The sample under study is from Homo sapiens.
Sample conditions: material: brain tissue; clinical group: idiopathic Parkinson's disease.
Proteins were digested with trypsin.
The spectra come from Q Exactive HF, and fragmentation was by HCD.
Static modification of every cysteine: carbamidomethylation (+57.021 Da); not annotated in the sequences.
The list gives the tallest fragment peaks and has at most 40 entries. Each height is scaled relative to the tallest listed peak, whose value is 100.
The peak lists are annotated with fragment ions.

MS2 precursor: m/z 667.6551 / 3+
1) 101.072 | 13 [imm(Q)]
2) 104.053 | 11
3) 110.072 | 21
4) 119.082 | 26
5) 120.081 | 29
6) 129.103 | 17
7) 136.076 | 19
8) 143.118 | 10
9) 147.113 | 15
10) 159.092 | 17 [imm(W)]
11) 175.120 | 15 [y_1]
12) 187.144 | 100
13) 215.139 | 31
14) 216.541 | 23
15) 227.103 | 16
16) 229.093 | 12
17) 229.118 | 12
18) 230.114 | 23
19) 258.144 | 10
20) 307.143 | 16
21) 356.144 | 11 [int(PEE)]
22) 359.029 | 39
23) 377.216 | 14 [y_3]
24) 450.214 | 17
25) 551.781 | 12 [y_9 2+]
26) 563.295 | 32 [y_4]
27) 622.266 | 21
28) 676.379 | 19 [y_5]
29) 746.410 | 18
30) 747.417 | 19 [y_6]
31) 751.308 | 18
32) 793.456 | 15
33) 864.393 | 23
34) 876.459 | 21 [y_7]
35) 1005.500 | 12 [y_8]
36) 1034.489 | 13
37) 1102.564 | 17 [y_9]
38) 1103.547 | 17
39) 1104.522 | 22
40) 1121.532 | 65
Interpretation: VNNAQWDAPEEALWTTR
Assignment confidence: very strong, 99%
PTMs: none | Molecular formula: C88H129N25O29 | Matched intensity: 24% | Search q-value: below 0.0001 | Measured neutral mass: 1999.943 Da
Further peaks fit a co-eluting peptide: TLSGLLEWECK [z=2] - y_1 147.113, b_2 215.139, y_2 307.143, y_4 622.266, y_5 751.308, y_6 864.393, y_9 1121.532